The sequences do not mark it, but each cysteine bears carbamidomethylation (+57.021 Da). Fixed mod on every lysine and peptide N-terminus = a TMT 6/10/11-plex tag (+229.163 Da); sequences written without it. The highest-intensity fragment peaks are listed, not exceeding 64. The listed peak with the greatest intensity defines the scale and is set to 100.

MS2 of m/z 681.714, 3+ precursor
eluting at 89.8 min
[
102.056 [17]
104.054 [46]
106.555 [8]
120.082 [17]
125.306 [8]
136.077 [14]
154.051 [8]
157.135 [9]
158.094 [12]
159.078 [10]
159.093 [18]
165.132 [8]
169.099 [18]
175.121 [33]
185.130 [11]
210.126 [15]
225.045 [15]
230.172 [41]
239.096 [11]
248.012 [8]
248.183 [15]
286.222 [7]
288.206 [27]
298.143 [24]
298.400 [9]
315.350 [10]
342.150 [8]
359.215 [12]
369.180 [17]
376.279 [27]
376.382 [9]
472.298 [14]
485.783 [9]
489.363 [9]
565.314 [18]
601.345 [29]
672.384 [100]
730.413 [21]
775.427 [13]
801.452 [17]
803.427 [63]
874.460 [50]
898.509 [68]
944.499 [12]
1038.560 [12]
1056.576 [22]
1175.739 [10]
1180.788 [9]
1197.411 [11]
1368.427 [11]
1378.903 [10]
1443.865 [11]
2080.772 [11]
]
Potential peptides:
1. ELEAMALGTPAEAIEIR, probability 99%
Modifications: only the fixed ones
Calculated monoisotopic mass: 2042.0921 Da
Explained intensity: 67%
Precursor neutral mass: 2042.120 Da
Order not shown by the fragments: G8-T9, E12-E15
Identified fragments: 102.06 -> imm. E, 104.05 -> imm. M, 157.14 -> int(AL-28), 158.09 -> y_1-17, 159.08 -> int(GT), 169.10 -> int(PA), 175.12 -> y_1, 185.13 -> int(AL), 230.17 -> tag ion, 288.21 -> y_2, 298.14 -> int(PAE), 359.22 -> b_1, 369.18 -> int(PAEA), 472.30 -> b_2, 601.35 -> b_3, 672.38 -> b_4, 730.41 -> y_6, 775.43 -> a_5, 801.45 -> y_7, 803.43 -> b_5, 874.46 -> b_6, 898.51 -> y_8, 1038.56 -> y_10-18, 1056.58 -> y_10

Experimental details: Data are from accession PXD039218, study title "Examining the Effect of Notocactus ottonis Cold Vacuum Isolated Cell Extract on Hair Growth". The sample: organism: Mus musculus; material: skin; treatment: vehicle (propylene glycol, ethanol, water); time: 1 week; fraction: 4. Protease: trypsin. Instrument: Q Exactive; fragmentation: HCD.